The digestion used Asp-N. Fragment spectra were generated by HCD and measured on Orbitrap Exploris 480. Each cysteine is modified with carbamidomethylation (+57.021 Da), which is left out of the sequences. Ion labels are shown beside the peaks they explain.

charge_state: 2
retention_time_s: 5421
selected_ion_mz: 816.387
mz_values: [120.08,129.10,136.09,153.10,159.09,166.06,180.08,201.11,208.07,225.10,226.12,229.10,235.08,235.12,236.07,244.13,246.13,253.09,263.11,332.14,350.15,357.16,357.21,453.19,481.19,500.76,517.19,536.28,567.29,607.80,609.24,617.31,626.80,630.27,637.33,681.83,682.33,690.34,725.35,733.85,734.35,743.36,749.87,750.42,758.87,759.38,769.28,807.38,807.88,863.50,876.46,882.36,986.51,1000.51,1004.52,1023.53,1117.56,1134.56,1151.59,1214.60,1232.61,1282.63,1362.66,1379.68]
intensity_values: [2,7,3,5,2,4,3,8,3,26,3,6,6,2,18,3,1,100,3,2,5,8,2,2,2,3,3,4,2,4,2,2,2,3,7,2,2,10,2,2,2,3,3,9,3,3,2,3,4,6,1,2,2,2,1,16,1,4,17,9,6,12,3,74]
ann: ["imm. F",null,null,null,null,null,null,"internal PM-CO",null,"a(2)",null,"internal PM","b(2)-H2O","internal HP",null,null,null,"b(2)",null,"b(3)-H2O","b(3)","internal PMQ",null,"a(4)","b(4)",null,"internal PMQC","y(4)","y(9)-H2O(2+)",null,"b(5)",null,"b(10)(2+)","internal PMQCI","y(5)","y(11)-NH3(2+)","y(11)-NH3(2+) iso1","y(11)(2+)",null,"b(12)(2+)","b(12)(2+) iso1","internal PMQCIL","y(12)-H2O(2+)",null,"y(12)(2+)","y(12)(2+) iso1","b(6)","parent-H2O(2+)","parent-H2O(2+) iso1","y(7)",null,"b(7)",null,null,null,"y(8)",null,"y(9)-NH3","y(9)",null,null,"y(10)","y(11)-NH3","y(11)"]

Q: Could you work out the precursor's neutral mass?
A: 1630.759 Da, which is the difference m/z − 1.00728 multiplied by 2.

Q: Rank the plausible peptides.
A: DHPMQCILTRVDF [0.99]

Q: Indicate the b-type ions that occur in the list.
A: b2, b3, b4, b5, b6, b7, b10 and b12.